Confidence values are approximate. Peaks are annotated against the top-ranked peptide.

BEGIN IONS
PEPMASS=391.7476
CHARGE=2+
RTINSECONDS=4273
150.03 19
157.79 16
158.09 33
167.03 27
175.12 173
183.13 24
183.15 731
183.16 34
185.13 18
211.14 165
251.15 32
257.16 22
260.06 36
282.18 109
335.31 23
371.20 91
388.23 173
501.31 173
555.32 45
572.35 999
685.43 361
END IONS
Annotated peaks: 572.35 is y5, 183.15 is a2, 685.43 is y6, 175.12 is y1, 501.31 is y4, 211.14 is b2, 282.18 is b3, 555.32 is y5-NH3, 158.09 is y1-NH3, 257.16 is y2-NH3, 185.13 is internal LA
Matches:
1. PLANLVR | 0.70
2. PIANLVR | 0.25
Leucine and isoleucine cannot be told apart here.
Neutral mass: 781.481 Da

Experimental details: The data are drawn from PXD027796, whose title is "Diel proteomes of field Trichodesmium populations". The sample was digested using trypsin. Data acquired on Q Exactive HF.